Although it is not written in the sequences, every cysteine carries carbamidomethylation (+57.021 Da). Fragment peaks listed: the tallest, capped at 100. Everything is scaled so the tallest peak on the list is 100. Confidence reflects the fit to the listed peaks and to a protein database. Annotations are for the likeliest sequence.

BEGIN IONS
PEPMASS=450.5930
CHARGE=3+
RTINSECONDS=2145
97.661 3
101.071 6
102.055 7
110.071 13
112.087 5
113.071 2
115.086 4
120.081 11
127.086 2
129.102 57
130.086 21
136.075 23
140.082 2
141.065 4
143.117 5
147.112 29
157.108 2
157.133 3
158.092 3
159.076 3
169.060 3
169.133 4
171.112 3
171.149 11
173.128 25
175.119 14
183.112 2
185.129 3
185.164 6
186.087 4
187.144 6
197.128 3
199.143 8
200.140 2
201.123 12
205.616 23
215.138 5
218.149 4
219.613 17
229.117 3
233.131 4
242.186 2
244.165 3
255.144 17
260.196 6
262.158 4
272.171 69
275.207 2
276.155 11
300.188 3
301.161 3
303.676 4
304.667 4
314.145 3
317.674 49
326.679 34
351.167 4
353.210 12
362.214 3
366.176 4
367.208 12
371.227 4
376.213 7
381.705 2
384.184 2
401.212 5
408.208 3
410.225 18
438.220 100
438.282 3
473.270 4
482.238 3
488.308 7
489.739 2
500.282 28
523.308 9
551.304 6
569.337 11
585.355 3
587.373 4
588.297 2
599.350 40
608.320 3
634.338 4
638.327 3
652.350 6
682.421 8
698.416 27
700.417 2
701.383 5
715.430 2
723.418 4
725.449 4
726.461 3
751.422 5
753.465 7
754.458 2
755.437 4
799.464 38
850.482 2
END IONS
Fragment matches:
- 102.055: immonium E
- 110.071: immonium H
- 112.087: immonium R-NH3
- 157.108: y1-H2O
- 158.092: y1-NH3
- 171.149: VV-CO internal
- 173.128: TV-CO internal
- 175.119: y1
- 183.112: TV-H2O internal
- 187.144: IT-CO internal
- 197.128: IT-H2O internal
- 199.143: VV internal
- 201.123: TV internal
- 215.138: IT internal
- 219.613: b4(2+)
- 229.117: VE internal
- 255.144: y2-NH3
- 272.171: y2
- 276.155: b5(2+)
- 301.161: b3
- 317.674: b6-H2O(2+)
- 326.679: b6(2+)
- 367.208: b7-H2O(2+)
- 376.213: b7(2+)
- 384.184: y3-NH3
- 401.212: y3
- 410.225: a4
- 438.220: b4
- 500.282: y4
- 523.308: a5
- 551.304: b5
- 599.350: y5
- 634.338: b6-H2O
- 652.350: b6
- 698.416: y6
- 751.422: b7
- 799.464: y7
- 850.482: b8
Top hit: RGSHITVVVEPR (prob. 99%)
PTMs: none
Precursor error: -0.3 ppm
Explained intensity: 62%
Cleavages seen: 9 of 11
Measured neutral mass: 1348.757 Da
Residues whose order the peaks leave open: R1-S3

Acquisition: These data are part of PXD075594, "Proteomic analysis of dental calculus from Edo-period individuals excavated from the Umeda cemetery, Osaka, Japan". Recorded for this sample: organism: Homo sapiens; material: dental calculus (archaeological). The digesting enzyme was trypsin. Setup: Q Exactive Plus, HCD.